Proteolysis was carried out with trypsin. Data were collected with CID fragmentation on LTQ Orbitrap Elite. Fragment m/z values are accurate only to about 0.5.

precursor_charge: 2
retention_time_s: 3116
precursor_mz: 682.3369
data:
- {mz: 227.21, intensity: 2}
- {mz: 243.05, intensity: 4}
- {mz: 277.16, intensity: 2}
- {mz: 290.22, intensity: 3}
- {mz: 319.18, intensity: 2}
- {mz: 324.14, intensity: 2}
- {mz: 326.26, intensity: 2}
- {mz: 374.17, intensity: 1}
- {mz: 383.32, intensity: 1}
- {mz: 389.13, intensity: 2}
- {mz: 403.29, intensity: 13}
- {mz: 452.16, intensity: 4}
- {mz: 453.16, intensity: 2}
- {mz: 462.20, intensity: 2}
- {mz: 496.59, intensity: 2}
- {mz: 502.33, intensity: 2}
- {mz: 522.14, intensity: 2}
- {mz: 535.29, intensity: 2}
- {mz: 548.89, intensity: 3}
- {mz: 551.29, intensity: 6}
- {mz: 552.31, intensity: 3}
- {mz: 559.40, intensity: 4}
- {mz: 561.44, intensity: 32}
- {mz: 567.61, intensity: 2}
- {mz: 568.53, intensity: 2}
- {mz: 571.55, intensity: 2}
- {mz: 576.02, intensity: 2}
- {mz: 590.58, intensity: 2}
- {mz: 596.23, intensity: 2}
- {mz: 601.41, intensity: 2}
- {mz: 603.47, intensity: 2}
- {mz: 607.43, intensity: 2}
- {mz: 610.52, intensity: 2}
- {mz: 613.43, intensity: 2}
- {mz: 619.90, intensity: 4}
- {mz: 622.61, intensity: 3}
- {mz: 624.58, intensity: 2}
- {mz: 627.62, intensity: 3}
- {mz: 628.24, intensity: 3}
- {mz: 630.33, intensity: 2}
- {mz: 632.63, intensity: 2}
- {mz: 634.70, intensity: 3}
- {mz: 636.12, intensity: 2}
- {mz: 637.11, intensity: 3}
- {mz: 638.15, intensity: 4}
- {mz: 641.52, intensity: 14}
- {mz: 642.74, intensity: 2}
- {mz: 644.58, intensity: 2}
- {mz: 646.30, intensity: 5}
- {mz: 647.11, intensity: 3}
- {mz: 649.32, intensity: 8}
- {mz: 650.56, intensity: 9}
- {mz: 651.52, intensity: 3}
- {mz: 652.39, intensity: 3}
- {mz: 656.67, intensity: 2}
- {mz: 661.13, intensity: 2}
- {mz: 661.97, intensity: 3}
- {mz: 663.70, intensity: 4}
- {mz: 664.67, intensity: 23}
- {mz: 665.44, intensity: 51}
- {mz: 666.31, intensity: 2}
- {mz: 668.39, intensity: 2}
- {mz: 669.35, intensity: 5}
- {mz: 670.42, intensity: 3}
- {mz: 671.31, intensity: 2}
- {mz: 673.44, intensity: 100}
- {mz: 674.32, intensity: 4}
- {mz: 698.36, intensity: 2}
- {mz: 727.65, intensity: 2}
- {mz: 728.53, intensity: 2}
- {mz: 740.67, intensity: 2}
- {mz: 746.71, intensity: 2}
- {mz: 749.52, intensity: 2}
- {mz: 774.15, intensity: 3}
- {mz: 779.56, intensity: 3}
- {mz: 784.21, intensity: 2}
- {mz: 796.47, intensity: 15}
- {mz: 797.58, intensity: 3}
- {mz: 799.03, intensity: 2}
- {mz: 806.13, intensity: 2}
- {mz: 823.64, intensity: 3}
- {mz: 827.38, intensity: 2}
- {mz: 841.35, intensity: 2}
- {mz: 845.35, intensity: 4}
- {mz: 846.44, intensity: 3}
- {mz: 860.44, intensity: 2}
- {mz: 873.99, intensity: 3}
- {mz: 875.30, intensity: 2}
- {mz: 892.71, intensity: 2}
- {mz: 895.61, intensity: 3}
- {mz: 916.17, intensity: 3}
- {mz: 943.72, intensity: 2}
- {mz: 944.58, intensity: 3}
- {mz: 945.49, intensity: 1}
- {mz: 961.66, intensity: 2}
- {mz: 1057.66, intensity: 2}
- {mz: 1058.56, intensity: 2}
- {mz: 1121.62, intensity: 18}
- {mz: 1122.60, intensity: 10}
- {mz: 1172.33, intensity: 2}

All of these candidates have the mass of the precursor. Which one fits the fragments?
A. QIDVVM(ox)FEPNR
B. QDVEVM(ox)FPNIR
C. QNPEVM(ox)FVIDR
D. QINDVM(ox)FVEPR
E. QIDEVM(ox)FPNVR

QNPEVM(ox)FVIDR, labeled C.

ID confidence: 0.99
Fragment annotation: 290.22 (y2) | 403.29 (y3) | 452.16 (b4-NH3) | 453.16 (b4-NH3 iso1) | 502.33 (y4) | 551.29 (b5-NH3) | 561.44 (y9 2+) | 649.32 (y5) | 673.44 (parent-H2O 2+) | 698.36 (b6-NH3) | 796.47 (y6) | 797.58 (y6 iso1) | 845.35 (b7-NH3) | 895.61 (y7) | 1121.62 (y9) | 1122.60 (y9 iso1)